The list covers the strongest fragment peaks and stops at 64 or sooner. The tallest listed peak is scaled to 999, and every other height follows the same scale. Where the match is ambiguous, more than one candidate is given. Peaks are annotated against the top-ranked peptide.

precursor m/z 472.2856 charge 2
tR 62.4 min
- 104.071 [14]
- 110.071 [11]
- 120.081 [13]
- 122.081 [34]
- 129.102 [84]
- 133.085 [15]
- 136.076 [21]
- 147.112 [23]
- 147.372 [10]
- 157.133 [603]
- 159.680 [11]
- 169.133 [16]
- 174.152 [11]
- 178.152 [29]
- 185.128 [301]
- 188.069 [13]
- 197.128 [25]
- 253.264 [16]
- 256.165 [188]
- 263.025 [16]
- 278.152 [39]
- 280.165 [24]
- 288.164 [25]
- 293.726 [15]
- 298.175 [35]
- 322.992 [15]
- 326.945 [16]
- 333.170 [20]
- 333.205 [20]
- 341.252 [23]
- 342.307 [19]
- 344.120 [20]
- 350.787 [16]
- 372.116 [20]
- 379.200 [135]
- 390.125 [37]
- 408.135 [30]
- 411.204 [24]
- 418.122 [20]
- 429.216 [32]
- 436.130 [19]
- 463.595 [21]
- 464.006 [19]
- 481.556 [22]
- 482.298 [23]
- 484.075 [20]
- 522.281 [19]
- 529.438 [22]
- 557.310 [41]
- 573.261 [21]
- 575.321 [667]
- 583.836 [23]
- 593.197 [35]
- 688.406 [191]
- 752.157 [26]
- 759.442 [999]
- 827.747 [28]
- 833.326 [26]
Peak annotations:
147.11	y1
278.15	y2
379.20	y3
575.32	y5
288.16	y5^2
688.41	y6
759.44	y7
185.13	b2
256.17	b3
129.10	y1-H2O
557.31	y5-H2O
157.13	a2
169.13	int PV-CO
197.13	int PV
280.17	int PVT-H2O
298.18	int PVT
429.22	int PVTM
Matches: {"AIALPVTMK": 0.99}
Theoretical neutral mass: 942.5572 Da
Precursor error: -0.6 ppm
Bond coverage: 6 of 8
From protein: ETS-related transcription factor Elf-2 (ELF2, Q15723)
Residues: 576-584
Stretches of unproven order: A1-I2, P5-V6

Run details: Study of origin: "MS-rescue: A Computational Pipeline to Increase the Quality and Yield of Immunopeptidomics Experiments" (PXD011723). Sample organism: Homo sapiens. There was no protease digestion in this experiment. Data acquired on Orbitrap Fusion Lumos.